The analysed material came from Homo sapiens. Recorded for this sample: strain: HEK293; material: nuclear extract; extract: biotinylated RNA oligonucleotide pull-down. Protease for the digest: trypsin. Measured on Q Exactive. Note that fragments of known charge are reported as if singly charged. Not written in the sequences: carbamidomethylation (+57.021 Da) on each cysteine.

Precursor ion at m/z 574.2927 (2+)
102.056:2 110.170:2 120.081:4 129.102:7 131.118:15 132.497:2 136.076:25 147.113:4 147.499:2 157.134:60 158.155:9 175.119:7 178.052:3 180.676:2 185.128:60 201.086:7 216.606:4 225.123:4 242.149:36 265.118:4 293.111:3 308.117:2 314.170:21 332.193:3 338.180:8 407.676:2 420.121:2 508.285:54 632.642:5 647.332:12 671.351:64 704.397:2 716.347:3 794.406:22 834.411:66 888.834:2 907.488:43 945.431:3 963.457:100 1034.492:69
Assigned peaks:
imm. E	102.056
imm. Y	136.076
a2	157.134
y1	175.119
b2	185.128
int. AE	201.086
int. EY-CO	265.118
int. EY	293.111
b3	314.170
y2	338.180
y4	508.285
y5	671.351
y6	834.411
y7	963.457
y8	1034.492
Top candidate: LAEYYGLYR
Probability: 99%
Other candidates: none in contention
Elemental formula: C55H78N12O15; Error: -0.1 ppm; Explained intensity: 74%; Bonds covered: 7 of 8; Precursor neutral mass: 1146.571 Da; Order not shown by the fragments: G6-L7